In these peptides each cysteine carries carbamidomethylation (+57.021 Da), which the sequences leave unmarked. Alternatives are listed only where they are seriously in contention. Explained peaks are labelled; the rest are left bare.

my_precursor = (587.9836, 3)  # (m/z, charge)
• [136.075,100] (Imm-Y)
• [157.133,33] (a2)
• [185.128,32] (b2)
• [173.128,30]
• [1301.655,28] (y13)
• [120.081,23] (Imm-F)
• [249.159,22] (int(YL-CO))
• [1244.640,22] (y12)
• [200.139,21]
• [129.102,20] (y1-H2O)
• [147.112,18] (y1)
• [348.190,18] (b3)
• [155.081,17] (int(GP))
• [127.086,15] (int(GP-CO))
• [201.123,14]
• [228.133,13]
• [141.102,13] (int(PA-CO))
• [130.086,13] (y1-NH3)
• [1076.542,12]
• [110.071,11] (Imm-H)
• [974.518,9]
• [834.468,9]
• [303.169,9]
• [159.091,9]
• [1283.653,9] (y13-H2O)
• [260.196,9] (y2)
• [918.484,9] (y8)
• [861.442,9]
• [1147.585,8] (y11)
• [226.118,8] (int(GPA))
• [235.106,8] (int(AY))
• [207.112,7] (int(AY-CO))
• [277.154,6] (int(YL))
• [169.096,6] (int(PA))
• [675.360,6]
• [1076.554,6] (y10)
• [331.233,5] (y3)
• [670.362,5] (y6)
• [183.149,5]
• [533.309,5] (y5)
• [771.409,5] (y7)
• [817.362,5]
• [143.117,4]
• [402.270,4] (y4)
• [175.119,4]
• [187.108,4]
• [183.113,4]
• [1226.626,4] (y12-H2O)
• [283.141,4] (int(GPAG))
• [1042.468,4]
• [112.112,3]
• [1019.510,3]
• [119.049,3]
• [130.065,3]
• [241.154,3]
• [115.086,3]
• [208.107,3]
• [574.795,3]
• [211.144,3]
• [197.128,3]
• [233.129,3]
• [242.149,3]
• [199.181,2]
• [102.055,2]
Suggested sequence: IAYLGPAGTFTHMAALK (99%)
Modifications: none
Mass error: +0.3 ppm
Matched intensity: 70%
Bond coverage: 14 of 16
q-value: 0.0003
Measured neutral mass: 1760.929 Da

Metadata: Enzyme: trypsin. Source instrument: Q Exactive. Multiply charged fragments may be listed at their singly charged m/z, since the data were charge-deconvoluted.